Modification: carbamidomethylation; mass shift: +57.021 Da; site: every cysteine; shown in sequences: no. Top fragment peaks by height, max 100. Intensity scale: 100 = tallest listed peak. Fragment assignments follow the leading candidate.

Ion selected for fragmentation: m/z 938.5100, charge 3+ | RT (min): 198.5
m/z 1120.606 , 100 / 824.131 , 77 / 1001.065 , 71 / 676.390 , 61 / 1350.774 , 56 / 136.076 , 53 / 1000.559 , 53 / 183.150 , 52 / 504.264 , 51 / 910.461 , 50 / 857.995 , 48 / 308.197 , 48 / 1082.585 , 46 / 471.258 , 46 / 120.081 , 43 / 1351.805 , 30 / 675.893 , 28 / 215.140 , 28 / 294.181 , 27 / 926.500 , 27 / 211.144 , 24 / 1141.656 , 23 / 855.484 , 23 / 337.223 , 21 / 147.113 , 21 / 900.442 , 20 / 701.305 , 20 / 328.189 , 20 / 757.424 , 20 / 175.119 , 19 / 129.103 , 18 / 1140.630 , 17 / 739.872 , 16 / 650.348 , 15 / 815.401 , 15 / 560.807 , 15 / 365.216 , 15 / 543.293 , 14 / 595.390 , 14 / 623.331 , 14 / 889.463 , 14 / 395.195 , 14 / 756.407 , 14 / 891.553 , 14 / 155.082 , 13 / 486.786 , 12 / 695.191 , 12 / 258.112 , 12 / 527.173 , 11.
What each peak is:
* 147.113 = y1
* 595.390 = y5
* 855.484 = y7
* 926.500 = y8
* 1140.630 = y10
* 1350.774 = y12
* 675.893 = y12++
* 857.995 = y16++
* 1000.559 = y19++
* 824.131 = y23+++
* 129.103 = y1-H2O
* 308.197 = int(IPP)
* 365.216 = int(PGPI)
* 471.258 = int(PPIY)
* 136.076 = Y immonium
* 1001.065 = y19++ M+1
Call: DDIPPIYPTSPGPIPITLAMEHVVLK
Certainty: good
Theoretical neutral mass: 2812.5085 Da; Error: -0.1 ppm; Backbone bonds with an ion: 9 of 25; Source protein: Bridge-like lipid transfer protein family member 3A (BLTP3A, Q6BDS2); Location: 1328-1353; Measured neutral mass: 2812.508 Da

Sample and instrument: organism=Homo sapiens. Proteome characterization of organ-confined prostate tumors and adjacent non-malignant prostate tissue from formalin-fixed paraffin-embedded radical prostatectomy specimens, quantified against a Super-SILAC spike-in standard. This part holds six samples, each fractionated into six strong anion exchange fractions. Conditions of this sample: material: prostate tissue, FFPE radical prostatectomy; method: Super-SILAC spike-in standard, Q Exactive; extract: whole cell protein extract, FASP digest, SAX fractionation. enzyme=trypsin. Note that fragmentation was by HCD.